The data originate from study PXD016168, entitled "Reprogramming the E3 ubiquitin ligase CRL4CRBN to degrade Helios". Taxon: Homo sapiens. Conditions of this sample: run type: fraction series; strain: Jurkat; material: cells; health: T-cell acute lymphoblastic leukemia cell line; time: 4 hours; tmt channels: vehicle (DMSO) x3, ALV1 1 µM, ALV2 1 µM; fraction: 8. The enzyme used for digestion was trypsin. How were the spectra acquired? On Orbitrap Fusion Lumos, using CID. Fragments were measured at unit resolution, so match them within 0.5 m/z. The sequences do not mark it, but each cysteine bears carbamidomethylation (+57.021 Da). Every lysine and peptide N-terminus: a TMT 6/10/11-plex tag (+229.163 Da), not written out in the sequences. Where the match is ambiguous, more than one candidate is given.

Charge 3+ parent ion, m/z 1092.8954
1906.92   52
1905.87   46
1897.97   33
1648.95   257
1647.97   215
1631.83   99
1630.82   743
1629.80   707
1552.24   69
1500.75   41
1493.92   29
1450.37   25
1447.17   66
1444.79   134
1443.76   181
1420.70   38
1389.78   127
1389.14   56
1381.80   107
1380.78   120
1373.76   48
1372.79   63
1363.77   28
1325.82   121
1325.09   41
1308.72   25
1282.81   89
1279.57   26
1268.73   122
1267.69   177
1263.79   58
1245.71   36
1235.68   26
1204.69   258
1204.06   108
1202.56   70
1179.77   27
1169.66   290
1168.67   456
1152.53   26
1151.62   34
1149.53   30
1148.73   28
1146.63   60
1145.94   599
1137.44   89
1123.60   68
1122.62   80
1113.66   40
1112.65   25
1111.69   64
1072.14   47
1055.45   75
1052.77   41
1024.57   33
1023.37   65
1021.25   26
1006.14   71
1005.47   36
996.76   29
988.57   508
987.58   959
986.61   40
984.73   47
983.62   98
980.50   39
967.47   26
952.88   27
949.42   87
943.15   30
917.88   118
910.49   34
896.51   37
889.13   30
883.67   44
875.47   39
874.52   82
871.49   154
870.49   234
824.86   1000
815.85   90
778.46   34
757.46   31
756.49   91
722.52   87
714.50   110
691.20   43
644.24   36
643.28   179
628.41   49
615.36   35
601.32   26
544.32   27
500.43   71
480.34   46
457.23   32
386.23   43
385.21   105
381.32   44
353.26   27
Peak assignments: 385.21 is y3, 500.43 is y4, 544.32 is b3, 601.32 is b4, 628.41 is y5, 714.50 is b5, 722.52 is b11(2+), 756.49 is y6, 757.46 is y6 iso1, 824.86 is y15(2+), 870.49 is y7, 871.49 is y7 iso1, 874.52 is b6, 875.47 is b6 iso1, 889.13 is y16(2+), 917.88 is y17(2+), 949.42 is b16(2+), 983.62 is y8, 984.73 is y8 iso1, 987.58 is b7, 988.57 is b7 iso1, 1111.69 is y9, 1112.65 is y9 iso1, 1145.94 is y21(2+), 1151.62 is y10-NH3, 1152.53 is y10-NH3 iso1, 1168.67 is y10, 1169.66 is y10 iso1, 1204.06 is b21(2+), 1267.69 is y11, 1268.73 is y11 iso1, 1363.77 is y12-NH3, 1372.79 is b10, 1373.76 is b10 iso1, 1380.78 is y12, 1381.80 is y12 iso1, 1443.76 is b11, 1444.79 is b11 iso1, 1493.92 is y13, 1500.75 is b12, 1629.80 is b13, 1630.82 is b13 iso1, 1647.97 is y15, 1648.95 is y15 iso1
Best hit: DAQGLCIPCQAGEPGLLVGQINQQDPLR [99%]
Mods: only the fixed ones; Error: +1.5 ppm; Intensity explained: 73%; From protein: Long-chain fatty acid transport protein 1 (SLC27A1, Q6PCB7); Protein positions: 434-461; Protein's organism: Homo sapiens; Measured neutral mass: 3275.664 Da